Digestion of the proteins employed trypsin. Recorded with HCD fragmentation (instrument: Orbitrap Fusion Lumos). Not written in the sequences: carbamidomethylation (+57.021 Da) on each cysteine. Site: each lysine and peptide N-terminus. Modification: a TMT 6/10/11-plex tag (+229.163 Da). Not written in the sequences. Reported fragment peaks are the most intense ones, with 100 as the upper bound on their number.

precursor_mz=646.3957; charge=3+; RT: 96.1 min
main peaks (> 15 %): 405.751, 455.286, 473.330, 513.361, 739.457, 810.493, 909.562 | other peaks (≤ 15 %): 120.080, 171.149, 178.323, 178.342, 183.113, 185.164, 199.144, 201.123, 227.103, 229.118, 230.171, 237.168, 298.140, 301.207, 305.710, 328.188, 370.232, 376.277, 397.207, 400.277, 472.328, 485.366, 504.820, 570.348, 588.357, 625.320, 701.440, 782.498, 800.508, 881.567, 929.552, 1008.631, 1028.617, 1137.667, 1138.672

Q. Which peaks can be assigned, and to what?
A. internal-VV-CO = 171.15, internal-VV = 199.14, internal-VE-CO = 201.12, internal-PE = 227.10, internal-VE = 229.12, intact tag = 230.17, y2 2+ = 237.17, internal-PEA = 298.14, b1 = 301.21, internal-VVE = 328.19, y1 = 376.28, internal-PEAV = 397.21, b2 = 400.28, y2 = 473.33, a3 = 485.37, b3 = 513.36, y3-H2O = 570.35, y3 = 588.36, internal-PEAVVE = 625.32, y4 = 701.44, b5 = 739.46, y5-H2O = 782.50, y5 = 800.51, b6 = 810.49, a7 = 881.57, b7 = 909.56, y6 = 929.55, b8 = 1008.63, y7 = 1028.62, b9 = 1137.67, b9 M+1 = 1138.67

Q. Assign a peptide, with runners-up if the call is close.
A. AVIPEAVVEVLDPK - 99%

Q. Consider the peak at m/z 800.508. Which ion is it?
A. The peak at m/z 800.508 comes from y5, that is, the last 5 residues (VLDPK), charge 1+.